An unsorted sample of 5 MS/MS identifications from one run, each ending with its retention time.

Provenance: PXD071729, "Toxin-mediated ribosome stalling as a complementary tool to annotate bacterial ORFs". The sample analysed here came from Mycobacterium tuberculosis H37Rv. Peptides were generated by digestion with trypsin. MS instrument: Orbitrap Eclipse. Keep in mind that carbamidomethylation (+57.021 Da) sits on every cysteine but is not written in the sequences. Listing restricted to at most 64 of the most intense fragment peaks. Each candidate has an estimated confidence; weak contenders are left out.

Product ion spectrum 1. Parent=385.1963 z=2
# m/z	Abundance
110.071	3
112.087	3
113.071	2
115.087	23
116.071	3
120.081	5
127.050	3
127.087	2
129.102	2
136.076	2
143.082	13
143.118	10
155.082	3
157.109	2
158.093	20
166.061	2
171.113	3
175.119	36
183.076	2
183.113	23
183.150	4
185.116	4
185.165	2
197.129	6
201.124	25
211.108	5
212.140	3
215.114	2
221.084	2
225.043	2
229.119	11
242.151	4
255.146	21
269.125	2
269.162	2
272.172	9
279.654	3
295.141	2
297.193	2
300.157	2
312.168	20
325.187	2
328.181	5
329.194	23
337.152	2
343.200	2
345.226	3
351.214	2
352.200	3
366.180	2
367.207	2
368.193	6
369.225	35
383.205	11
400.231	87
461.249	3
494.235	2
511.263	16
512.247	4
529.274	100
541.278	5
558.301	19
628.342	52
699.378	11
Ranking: {"EVGDPPR": "95%"}
Matched peaks: 175.119: y1, 272.172: y2, 369.225: y3, 541.278: y5, 229.119: b2, 157.109: y1-H2O, 158.093: y1-NH3, 255.146: y2-NH3, 351.214: y3-H2O, 352.200: y3-NH3, 211.108: b2-H2O, 201.124: a2, 112.087: immonium R-NH3
Likely co-fragmented peptide: AAVEAGPR, 2+, precursor 385.71. Ions: 143.082: b2, 242.151: b3, 329.194: y3, 400.231: y4, 529.274: y5, 628.342: y6, 699.378: y7
RT: 22.5 min

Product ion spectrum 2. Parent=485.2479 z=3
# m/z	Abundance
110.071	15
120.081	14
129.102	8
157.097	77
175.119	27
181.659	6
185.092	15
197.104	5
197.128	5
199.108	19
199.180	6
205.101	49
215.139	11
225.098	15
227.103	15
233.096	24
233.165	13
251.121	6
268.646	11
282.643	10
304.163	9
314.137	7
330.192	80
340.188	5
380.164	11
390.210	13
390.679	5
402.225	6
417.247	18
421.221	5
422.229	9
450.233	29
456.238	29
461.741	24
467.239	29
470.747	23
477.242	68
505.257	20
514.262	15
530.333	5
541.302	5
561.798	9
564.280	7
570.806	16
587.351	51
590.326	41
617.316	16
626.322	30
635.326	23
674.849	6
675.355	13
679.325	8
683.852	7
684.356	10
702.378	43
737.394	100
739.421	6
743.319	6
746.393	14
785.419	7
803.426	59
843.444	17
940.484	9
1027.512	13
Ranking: {"SPELSHTDGLIER": "99%"}
Matched peaks: 175.119: y1, 304.163: y2, 417.247: y3, 530.333: y4, 587.351: y5, 702.378: y6, 803.426: y7, 940.484: y8, 470.747: y8++, 1027.512: y9, 514.262: y9++, 570.806: y10++, 635.326: y11++, 683.852: y12++, 456.238: y12+++, 185.092: b2, 314.137: b3, 785.419: y7-H2O, 461.741: y8-H2O++, 505.257: y9-H2O++, 561.798: y10-H2O++, 626.322: y11-H2O++, 674.849: y12-H2O++, 157.097: a2, 197.104: int(SH-CO), 199.108: int(PE-CO), 225.098: int(SH), 227.103: int(PE), 340.188: int(PEL), 564.280: int(PELSH), 110.071: immonium H, 684.356: y12++ M+1
RT: 55.6 min

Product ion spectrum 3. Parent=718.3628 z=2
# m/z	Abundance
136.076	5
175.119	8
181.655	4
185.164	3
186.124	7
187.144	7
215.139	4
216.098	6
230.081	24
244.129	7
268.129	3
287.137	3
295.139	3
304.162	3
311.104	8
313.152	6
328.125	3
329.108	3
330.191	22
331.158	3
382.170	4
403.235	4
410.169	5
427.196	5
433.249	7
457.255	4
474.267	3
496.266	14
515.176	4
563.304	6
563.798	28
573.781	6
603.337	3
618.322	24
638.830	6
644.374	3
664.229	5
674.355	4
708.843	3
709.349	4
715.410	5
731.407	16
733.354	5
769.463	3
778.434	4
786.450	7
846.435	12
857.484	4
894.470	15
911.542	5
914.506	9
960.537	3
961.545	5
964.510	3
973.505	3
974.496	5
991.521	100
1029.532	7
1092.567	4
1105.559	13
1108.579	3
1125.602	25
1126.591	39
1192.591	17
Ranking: {"SGVSNPYLSQVER": "99%"}
Matched peaks: 175.119: y1, 304.162: y2, 403.235: y3, 618.322: y5, 731.407: y6, 894.470: y7, 991.521: y8, 496.266: y8++, 1105.559: y9, 1192.591: y10, 244.129: b3, 331.158: b4, 287.137: y2-NH3, 973.505: y8-H2O, 974.496: y8-NH3, 313.152: b4-H2O, 427.196: b5-H2O, 709.349: precursor-H2O++, 216.098: int(SQ), 136.076: immonium Y
RT: 66.3 min

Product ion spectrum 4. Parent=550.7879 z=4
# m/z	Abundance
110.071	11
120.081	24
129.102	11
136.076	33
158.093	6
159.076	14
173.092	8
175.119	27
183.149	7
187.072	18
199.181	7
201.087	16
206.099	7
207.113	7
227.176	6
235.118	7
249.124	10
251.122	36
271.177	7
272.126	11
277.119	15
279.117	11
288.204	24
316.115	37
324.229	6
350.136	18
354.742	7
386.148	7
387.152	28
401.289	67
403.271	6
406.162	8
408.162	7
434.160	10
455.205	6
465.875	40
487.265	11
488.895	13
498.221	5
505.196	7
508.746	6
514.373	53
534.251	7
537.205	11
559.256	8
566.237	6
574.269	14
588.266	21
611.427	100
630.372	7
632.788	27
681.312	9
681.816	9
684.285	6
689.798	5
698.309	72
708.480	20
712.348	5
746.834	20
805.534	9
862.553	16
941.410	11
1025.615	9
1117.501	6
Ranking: {"MFEEFKEPHYGPPPLLLR": "99%"}
Matched peaks: 175.119: y1, 288.204: y2, 401.289: y3, 514.373: y4, 611.427: y5, 708.480: y6, 354.742: y6++, 805.534: y7, 403.271: y7++, 862.553: y8, 1025.615: y9, 630.372: y11++, 279.117: b2, 408.162: b3, 537.205: b4, 941.410: b7, 588.266: b9++, 698.309: b11++, 465.875: b11+++, 746.834: b12++, 498.221: b12+++, 158.093: y1-NH3, 271.177: y2-NH3, 689.798: b11-NH3++, 251.122: a2, 199.181: int(LL-CO), 227.176: int(LL), 235.118: int(PH), 249.124: int(FE-CO), 277.119: int(FE), 324.229: int(PLL), 406.162: int(FEE), 455.205: int(PHYG), 110.071: immonium H, 120.081: immonium F, 136.076: immonium Y
RT: 110.4 min

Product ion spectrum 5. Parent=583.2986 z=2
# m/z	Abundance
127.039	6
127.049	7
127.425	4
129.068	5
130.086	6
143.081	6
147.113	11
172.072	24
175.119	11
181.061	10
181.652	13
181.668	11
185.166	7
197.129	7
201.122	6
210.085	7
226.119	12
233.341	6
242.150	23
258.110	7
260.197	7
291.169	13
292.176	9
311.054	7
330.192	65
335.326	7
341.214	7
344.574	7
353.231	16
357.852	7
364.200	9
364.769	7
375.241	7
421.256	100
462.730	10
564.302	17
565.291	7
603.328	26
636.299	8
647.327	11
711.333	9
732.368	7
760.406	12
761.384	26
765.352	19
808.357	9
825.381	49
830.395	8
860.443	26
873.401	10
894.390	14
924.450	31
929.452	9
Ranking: {"GAIVNM(+15.99)SSVSGK": "99%"}
Matched peaks: 147.113: y1, 291.169: y3, 564.302: y6, 711.333: y7, 825.381: y8, 924.450: y9, 462.730: y9++, 129.068: b2, 242.150: b3, 341.214: b4, 130.086: y1-NH3, 761.384: y8-CH4SO, 808.357: y8-NH3
RT: 36.1 min